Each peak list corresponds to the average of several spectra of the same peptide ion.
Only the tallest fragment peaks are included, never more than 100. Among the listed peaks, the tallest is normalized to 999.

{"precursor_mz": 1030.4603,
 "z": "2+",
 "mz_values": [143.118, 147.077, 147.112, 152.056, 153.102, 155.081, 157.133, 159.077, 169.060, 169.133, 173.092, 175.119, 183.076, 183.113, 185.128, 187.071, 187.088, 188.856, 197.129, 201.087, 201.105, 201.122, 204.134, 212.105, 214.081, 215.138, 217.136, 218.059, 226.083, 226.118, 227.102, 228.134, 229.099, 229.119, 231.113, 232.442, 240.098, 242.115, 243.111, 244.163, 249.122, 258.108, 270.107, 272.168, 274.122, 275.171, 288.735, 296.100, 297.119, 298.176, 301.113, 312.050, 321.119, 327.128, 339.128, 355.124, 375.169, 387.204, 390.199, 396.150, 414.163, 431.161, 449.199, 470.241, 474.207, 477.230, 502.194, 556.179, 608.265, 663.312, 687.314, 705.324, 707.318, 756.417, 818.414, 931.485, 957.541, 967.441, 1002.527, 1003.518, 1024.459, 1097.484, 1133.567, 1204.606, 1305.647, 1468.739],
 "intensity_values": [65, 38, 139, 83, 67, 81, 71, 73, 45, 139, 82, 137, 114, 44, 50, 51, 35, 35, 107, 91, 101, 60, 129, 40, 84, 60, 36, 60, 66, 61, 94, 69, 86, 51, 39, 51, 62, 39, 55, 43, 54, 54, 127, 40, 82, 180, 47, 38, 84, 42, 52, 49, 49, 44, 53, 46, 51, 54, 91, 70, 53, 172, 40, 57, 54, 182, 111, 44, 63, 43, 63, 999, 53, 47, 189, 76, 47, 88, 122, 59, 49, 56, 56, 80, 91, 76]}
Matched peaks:
147.112,y1
204.134,y2
275.171,y3
390.199,y4
477.230,y5
608.265,y6
705.324,y7
818.414,y8
931.485,y9
1002.527,y10
1133.567,y11
1204.606,y12
1305.647,y13
201.087,b2
687.314,y7-H2O
183.076,b2-H2O
270.107,b3-H2O
414.163,b5-H2O
173.092,a2
157.133,internal AL-CO
159.077,internal AS
185.128,internal AL
187.071,internal DA
201.105,internal PM-CO
218.059,internal GC[Carbamidomethyl]
229.099,internal PM
274.122,internal AMA
375.169,internal TAMA
387.204,internal AMAL
431.161,internal PMSD
502.194,internal PMSDA
1003.518,y10 M+1
Peptide matches:
- EASSGC[Carbamidomethyl]YTAMALLPMSDAGK, 99%
Modifications: carbamidomethylation on C6
Organism: Escherichia coli

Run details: Sample from Escherichia coli. Method used for fragmentation: HCD.